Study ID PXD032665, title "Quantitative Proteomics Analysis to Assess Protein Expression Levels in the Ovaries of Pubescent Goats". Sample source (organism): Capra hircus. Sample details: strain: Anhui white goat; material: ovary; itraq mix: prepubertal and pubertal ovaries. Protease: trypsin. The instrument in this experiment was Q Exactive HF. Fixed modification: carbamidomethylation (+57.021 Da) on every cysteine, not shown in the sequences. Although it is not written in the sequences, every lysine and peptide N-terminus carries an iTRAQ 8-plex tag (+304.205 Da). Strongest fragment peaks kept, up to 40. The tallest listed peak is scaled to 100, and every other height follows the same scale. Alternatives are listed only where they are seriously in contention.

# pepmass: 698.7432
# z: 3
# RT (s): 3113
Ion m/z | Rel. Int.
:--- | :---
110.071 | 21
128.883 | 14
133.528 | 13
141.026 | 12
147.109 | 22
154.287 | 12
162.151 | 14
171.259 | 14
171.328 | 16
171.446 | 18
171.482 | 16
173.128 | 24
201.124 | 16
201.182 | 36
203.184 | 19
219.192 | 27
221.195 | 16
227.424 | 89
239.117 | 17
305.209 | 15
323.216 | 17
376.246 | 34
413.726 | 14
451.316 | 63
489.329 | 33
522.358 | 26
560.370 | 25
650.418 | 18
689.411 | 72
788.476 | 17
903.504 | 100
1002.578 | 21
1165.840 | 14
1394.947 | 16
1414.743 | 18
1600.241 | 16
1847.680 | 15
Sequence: ALAEVDVISLEQAK 99%
Mods: only the fixed ones
Elemental formula: C79[13C]14H160N22[15N]2O29
Precursor error: -5.5 ppm
Backbone bonds with an ion: 10 of 13
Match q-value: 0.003
Order taken from the database: I8-E11
Assigned peaks:
903.504,b_6
689.411,b_4
451.316,y_1
376.246,b_1
489.329,b_2
522.358,y_2
560.370,b_3
173.128,int IS-CO
1002.578,b_7
650.418,y_3
788.476,b_5
201.124,int IS
305.209,tag ion